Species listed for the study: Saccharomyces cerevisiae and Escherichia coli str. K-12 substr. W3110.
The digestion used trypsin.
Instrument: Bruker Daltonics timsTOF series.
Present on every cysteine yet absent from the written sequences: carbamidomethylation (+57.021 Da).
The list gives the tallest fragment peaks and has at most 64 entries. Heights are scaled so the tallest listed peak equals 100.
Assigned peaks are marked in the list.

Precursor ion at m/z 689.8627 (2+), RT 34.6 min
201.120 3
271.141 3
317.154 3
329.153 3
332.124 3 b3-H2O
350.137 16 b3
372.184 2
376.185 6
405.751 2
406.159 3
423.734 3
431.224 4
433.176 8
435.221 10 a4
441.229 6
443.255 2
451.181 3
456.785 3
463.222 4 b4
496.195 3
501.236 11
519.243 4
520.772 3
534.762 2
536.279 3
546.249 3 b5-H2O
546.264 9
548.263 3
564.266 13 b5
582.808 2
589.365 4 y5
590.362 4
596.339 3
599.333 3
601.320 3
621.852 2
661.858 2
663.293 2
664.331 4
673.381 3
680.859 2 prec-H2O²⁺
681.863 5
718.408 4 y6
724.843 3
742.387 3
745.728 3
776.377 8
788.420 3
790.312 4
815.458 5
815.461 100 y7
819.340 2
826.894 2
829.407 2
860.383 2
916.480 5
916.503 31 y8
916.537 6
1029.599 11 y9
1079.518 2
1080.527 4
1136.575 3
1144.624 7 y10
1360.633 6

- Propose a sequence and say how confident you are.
  FSDLTPETLVTR
Assignment confidence: confident

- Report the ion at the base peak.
  The ion observed at m/z 815.461 is y7. It represents the last 7 residues (PETLVTR), charge 1+.

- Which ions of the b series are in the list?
  b3, b4 and b5.

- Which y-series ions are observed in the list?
  y5, y6, y7, y8, y9 and y10.